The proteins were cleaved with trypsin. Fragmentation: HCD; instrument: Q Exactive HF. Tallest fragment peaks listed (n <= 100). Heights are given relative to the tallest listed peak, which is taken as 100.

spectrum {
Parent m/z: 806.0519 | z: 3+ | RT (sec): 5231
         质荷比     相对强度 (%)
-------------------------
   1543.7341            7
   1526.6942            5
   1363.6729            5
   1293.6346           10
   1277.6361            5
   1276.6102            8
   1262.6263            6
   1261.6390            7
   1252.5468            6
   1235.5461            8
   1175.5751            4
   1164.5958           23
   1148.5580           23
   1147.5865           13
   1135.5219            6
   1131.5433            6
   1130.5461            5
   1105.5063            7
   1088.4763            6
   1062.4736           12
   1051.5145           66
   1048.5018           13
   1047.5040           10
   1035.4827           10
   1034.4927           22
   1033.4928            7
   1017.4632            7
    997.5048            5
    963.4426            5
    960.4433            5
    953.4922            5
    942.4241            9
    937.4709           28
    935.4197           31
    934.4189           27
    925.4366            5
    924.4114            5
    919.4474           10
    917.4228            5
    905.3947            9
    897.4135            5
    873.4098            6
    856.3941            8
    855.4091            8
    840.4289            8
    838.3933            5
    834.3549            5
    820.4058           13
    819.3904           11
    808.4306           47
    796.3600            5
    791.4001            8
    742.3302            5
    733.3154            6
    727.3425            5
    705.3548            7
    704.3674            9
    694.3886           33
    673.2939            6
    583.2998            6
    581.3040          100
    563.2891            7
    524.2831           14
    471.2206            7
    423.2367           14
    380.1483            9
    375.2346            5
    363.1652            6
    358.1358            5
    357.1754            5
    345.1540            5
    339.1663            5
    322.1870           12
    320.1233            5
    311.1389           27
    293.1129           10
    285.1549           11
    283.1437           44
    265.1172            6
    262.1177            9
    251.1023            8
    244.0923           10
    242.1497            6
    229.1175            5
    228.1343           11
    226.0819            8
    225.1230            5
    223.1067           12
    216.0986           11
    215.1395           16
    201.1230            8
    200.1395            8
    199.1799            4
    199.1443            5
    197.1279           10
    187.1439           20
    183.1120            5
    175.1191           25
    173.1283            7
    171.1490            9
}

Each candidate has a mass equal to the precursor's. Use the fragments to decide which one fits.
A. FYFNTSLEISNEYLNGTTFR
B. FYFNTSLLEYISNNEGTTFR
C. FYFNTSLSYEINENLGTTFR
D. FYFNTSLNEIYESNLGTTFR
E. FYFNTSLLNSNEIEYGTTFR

C, sequence FYFNTSLSYEINENLGTTFR.

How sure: secure, 99%
Ion assignments: 175.1191 = y1 | 322.1870 = y2 | 423.2367 = y3 | 524.2831 = y4 | 581.3040 = y5 | 694.3886 = y6 | 808.4306 = y7 | 937.4709 = y8 | 1051.5145 = y9 | 1164.5958 = y10 | 1293.6346 = y11 | 1543.7341 = y13 | 311.1389 = b2 | 673.2939 = b5 | 873.4098 = b7 | 960.4433 = b8 | 1252.5468 = b10 | 563.2891 = y5-H2O | 791.4001 = y7-NH3 | 1033.4928 = y9-H2O | 1034.4927 = y9-NH3 | 1147.5865 = y10-NH3 | 1276.6102 = y11-NH3 | 1526.6942 = y13-NH3 | 820.4058 = y14-NH3²⁺ | 855.4091 = b7-H2O | 856.3941 = b7-NH3 | 942.4241 = b8-H2O | 1105.5063 = b9-H2O | 283.1437 = a2 | 173.1283 = int(SL-CO) | 183.1120 = int(SL-H2O) | 200.1395 = int(IN-CO) | 201.1230 = int(SL) | 216.0986 = int(NT) | 223.1067 = int(SY-CO) | 226.0819 = int(NE-H2O) | 228.1343 = int(IN) | 244.0923 = int(NE) | 251.1023 = int(SY) | 262.1177 = int(FN) | 265.1172 = int(YE-CO) | 285.1549 = int(NLG) | 293.1129 = int(YE) | 339.1663 = int(EIN-H2O) | 345.1540 = int(FNT-H2O) | 357.1754 = int(EIN) | 358.1358 = int(NEN) | 363.1652 = int(FNT) | 471.2206 = int(INEN)